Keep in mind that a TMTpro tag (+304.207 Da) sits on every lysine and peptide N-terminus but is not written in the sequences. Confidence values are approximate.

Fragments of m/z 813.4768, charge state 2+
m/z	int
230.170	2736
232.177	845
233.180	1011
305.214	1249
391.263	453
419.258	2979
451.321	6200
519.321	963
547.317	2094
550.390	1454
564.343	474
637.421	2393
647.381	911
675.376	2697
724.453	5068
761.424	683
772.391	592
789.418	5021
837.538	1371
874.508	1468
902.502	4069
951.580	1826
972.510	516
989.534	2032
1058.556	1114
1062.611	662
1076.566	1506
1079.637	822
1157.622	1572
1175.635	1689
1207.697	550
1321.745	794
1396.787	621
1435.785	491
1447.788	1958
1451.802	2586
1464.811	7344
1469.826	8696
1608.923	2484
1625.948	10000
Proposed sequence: NQQNISSVK, 0.99
Formula: C57[13C]14H122N16[15N]4O22 | Theoretical neutral mass: 1624.9394 Da | Explained intensity: 67% | Cleavages seen: 8 of 8 | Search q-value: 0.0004 | Source protein: Nebulette (NEBL, O76041) | Residues: 617-625 | Species: Homo sapiens | Measured neutral mass: 1624.939 Da | Residues whose order the peaks leave open: none
Fragment ions: 1625.948 p, 451.321 y1, 724.453 y4, 789.418 b4, 902.502 b5, 419.258 b1, 675.376 b3, 637.421 y3, 547.317 b2, 989.534 b6, 951.580 y6, 1175.635 b8, 1157.622 b8-H2O, 1076.566 b7, 874.508 a5, 550.390 y2, 837.538 y5, 305.214 cleaved tag, 1058.556 b7-H2O, 519.321 a2, 647.381 a3, 1079.637 y7, 761.424 a4, 1062.611 y7-NH3, 772.391 b4-NH3, 1207.697 y8, 972.510 b6-NH3, 391.263 a1

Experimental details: Organism of origin: Homo sapiens. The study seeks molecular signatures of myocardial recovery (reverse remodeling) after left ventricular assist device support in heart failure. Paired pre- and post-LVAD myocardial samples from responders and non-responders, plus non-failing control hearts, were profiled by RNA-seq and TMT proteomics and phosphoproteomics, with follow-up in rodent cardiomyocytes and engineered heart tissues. Protein digestion was performed with trypsin. Analysis was carried out on Q Exactive HF-X. Note that fragments of known charge are reported as if singly charged.